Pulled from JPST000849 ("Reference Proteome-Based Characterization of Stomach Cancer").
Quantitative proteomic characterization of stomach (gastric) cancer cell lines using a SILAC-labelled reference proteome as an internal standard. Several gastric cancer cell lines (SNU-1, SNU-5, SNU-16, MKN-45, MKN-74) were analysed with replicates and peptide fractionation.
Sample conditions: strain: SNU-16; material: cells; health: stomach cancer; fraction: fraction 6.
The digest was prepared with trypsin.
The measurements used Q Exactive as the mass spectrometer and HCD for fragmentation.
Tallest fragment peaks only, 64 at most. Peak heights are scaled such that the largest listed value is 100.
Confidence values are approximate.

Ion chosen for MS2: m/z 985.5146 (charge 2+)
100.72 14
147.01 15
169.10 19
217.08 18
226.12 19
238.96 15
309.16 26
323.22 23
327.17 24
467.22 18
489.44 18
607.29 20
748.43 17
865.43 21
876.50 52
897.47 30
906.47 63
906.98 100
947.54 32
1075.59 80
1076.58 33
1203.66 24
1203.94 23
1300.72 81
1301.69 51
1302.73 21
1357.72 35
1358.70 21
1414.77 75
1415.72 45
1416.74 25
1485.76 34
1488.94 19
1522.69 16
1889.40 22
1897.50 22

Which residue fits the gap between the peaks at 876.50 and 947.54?
Taking the difference yields 71.04, in agreement with alanine (A), residue mass 71.04.

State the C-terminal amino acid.
Arginine (R).

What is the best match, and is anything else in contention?
ASPAGTAGGPGAGAAAGGTGPLAAR[Label:13C(6)]
Probability correct: 99%

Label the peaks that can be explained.
y16 (1300.72) | y13 (1075.59) | y18 (1414.77) | y23++ (906.47) | y10 (876.50) | y17 (1357.72) | y19 (1485.76) | y11 (947.54) | y23-H2O++ (897.47) | b4-H2O (309.16) | y15 (1203.66) | b4 (327.17) | y3 (323.22) | PAG internal (226.12) | PA internal (169.10) | b6-H2O (467.22) | y8 (748.43)

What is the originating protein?
Transcription initiation factor TFIID subunit 10 (TAF10, Q12962), residues 43 to 67.